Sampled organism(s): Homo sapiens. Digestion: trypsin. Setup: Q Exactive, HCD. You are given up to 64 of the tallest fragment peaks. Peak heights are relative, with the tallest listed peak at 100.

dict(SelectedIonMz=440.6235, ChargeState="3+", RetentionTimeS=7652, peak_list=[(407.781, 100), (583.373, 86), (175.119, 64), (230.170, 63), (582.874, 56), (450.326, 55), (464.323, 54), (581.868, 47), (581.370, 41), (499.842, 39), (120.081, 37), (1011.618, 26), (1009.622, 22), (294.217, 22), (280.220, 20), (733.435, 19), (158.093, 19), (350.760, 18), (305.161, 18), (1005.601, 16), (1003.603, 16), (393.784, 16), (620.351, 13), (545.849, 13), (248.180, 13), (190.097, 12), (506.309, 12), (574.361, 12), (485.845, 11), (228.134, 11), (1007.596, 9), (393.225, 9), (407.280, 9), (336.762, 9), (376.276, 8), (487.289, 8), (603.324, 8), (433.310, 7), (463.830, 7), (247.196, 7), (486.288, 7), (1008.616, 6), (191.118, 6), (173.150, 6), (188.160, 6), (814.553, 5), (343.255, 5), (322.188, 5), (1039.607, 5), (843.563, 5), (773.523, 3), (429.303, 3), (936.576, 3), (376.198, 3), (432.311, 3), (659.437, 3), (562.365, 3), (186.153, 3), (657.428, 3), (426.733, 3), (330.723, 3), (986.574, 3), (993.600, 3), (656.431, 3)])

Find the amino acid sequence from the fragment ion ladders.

Neutral mass 1318.849 Da (precursor m/z 440.6235, 3+).

The y ladder begins at 19.018 (water plus a proton) and is read from the C-terminus:
y1 175.119: +156.101 = R
y2 322.188: +147.069 = F
y3 393.225: +71.037 = A
y4 506.309: +113.084 = L/I
y5 620.351: +114.042 = N
y6 733.435: +113.084 = L/I
Intact peptide (MH+) less the final y ion: 586.42 = K(+229.16) with the terminal +229.16

The spectrum is assigned to [+229.1629]-K[+229.1629]LNLAFR, calculated mass 1318.849 Da. Note that the steps do not separate L from I.

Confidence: very high, 99%
Labelled peaks: 120.081 is immonium F; 158.093 is y1-NH3; 175.119 is y1; 230.170 is whole tag; 294.217 is b1 2+; 305.161 is y2-NH3; 322.188 is y2; 350.760 is b2 2+; 376.198 is y3-NH3; 393.225 is y3; 407.781 is b3 2+; 464.323 is b4 2+; 499.842 is b5 2+; 506.309 is y4; 603.324 is y5-NH3; 620.351 is y5; 733.435 is y6; 814.553 is b3